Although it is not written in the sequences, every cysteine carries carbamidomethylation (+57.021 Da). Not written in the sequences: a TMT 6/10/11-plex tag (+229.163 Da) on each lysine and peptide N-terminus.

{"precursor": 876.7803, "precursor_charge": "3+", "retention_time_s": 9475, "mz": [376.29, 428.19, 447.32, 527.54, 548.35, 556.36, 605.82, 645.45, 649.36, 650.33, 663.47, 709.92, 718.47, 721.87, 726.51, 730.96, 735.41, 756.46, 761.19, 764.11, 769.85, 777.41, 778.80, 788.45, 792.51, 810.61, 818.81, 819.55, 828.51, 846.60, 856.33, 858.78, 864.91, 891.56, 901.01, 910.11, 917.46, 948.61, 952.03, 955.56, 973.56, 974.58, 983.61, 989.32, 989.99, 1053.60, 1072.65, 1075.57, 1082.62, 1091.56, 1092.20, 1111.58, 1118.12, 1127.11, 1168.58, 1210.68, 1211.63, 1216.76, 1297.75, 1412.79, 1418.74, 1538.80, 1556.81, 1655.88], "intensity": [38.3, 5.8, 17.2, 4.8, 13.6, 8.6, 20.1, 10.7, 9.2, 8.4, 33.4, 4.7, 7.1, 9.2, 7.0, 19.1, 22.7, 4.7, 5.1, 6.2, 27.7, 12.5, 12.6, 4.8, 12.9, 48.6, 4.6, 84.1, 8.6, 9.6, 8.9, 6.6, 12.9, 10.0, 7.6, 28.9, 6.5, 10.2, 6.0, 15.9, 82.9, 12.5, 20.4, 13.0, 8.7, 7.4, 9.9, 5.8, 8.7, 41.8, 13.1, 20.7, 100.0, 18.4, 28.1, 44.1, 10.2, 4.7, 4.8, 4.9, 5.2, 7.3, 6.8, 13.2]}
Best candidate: IVDNGYGYVSN(deam)GSVYFDTAK [near certain, 98%]
Modified residues: deamidation on N11 | Molecular formula: C114[13C]8H180N24[15N]2O38 | Monoisotopic mass: 2627.3161 Da | Bond coverage: 14 of 19 | Protein match: Cysteine--tRNA ligase, cytoplasmic (CARS1, P49589) | Residues: 255-274 | Protein's organism: Homo sapiens | Observed mass: 2627.319 Da | Order not fixed by the main ion series: I1-Y6
Assigned peaks:
1118.12 b19-H2O 2+
819.55 b14-H2O 2+
973.56 y6
810.61 y5
1210.68 b9
1091.56 b18 2+
376.29 y1
663.47 y4
910.11 b15 2+
769.85 b13-H2O 2+
735.41 b12 2+
1111.58 b8
983.61 b16 2+
605.82 b9 2+
1127.11 b19 2+
447.32 y2
955.56 y6-H2O
548.35 y3
1655.88 b14
792.51 y5-H2O
778.80 b13 2+
974.58 y6 13C
645.45 y4-H2O
1211.63 b9 13C
948.61 b7
891.56 b6
1072.65 y7
649.36 b10 2+
1082.62 b18-H2O 2+
828.51 b14 2+
556.36 b8 2+
901.01 b15-H2O 2+
1538.80 b13-H2O
726.51 b12-H2O 2+
1556.81 b13
1418.74 y11
1412.79 b11
1297.75 b10
709.92 y11 2+
1216.76 y9

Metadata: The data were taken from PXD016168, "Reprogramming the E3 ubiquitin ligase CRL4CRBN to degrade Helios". Derived from Homo sapiens. Sample conditions: run type: fraction series; strain: Jurkat; material: cells; health: T-cell acute lymphoblastic leukemia cell line; time: 4 hours; tmt channels: vehicle (DMSO) x3, ALV1 1 µM, ALV2 1 µM; fraction: 8. Enzyme: trypsin. Mass spectrometer: Orbitrap Fusion Lumos. Fragmentation method: CID. Fragment tolerance: 0.5 m/z.